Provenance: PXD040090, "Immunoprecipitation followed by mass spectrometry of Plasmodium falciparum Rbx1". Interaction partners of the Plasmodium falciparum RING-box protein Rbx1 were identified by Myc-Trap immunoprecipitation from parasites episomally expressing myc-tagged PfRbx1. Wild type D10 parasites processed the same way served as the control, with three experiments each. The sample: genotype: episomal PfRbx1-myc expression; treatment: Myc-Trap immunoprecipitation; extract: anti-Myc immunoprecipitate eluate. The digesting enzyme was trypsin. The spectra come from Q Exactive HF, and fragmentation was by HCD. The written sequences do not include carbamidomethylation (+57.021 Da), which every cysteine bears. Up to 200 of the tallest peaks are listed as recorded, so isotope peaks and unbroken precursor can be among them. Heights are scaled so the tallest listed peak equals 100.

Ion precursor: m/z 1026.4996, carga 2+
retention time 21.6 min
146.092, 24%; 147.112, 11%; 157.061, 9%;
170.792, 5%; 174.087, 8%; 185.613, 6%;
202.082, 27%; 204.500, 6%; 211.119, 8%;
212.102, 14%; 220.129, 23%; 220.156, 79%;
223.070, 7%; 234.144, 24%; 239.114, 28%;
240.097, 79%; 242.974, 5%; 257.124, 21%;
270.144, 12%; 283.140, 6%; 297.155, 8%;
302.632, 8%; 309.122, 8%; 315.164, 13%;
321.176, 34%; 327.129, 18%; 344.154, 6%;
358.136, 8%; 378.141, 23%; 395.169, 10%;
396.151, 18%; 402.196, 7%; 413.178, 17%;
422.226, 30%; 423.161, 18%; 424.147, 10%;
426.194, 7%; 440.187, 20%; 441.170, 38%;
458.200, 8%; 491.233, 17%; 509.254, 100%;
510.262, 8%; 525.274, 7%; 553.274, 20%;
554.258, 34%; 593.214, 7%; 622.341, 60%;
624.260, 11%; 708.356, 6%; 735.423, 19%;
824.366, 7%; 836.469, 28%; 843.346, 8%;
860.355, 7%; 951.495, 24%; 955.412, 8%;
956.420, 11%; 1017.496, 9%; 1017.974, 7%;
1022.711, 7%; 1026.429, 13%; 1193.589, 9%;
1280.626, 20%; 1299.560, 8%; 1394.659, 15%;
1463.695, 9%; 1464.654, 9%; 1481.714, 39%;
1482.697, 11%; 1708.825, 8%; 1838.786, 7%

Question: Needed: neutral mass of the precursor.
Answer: 2050.985 Da, found by subtracting 1.00728 from the m/z and multiplying the difference by 2.

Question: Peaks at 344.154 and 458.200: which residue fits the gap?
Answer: Spacing 114.046 -> asparagine (N), residue mass 114.043.

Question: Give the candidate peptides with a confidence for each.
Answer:
#1 QQSNISNSNQDTLLSTSSK, probability 99%

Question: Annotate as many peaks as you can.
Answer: 147.112 is y1 | 174.087 is internal SN-CO | 202.082 is internal SN | 234.144 is y2 | 239.114 is b2-H2O | 240.097 is b2-NH3 | 257.124 is b2 | 297.155 is internal SNI-H2O | 315.164 is internal SNI | 321.176 is y3 | 327.129 is b3-NH3 | 344.154 is b3 | 358.136 is internal NQD | 402.196 is internal SNIS | 422.226 is y4 | 440.187 is b4-H2O | 441.170 is b4-NH3 | 458.200 is b4 | 509.254 is y5 | 510.262 is y5 isotope | 553.274 is b5-H2O | 554.258 is b5-NH3 | 622.341 is y6 | 735.423 is y7 | 836.469 is y8 | 951.495 is y9 | 955.412 is b9-H2O | 1017.496 is p-H2O²⁺ | 1017.974 is p-NH3²⁺ | 1193.589 is y11 | 1280.626 is y12 | 1299.560 is b12-H2O | 1394.659 is y13 | 1463.695 is y14-H2O | 1481.714 is y14 | 1708.825 is y16

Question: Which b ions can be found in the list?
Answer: b2, b3 and b4.

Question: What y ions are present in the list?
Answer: y1, y2, y3, y4, y5, y6, y7, y8, y9, y11, y12, y13, y14 and y16.

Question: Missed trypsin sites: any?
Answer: It has none.